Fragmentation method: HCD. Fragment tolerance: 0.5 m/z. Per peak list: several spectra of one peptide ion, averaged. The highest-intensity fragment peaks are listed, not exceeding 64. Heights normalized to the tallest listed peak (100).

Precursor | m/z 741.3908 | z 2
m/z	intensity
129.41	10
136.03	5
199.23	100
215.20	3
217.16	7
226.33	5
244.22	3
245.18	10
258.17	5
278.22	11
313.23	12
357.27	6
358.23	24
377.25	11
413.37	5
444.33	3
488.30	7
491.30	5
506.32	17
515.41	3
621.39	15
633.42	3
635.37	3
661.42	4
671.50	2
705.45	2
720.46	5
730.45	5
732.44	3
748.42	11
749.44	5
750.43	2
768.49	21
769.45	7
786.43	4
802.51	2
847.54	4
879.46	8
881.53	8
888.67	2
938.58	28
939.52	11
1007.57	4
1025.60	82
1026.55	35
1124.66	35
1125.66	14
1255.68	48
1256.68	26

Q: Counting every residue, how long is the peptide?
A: It contains 13 residues.

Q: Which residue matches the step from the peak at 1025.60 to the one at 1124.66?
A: Between the peaks lies a gap of 99.06, matching valine (V), for which the residue mass is 99.07.

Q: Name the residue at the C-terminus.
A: K, lysine.

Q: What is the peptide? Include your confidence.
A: IIMVSGLFDEVMK (confidence 0.99)

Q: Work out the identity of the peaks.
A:
* 199.23 = a2
* 278.22 = y2
* 358.23 = b3
* 377.25 = y3
* 488.30 = y4-H2O
* 506.32 = y4
* 621.39 = y5
* 732.44 = prec-H2O++
* 768.49 = y6
* 769.45 = y6 M+1
* 881.53 = y7
* 938.58 = y8
* 939.52 = y8 M+1
* 1007.57 = y9-H2O
* 1025.60 = y9
* 1026.55 = y9 M+1
* 1124.66 = y10
* 1125.66 = y10 M+1
* 1255.68 = y11
* 1256.68 = y11 M+1

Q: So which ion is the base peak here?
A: m/z 199.23 is a2: the first 2 residues (II), charge 1+, minus CO.

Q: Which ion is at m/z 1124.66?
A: Peak m/z 1124.66 -> y10: the last 10 residues (VSGLFDEVMK), charge 1+.

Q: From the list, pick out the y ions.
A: y2, y3, y4, y5, y6, y7, y8, y9, y10 and y11.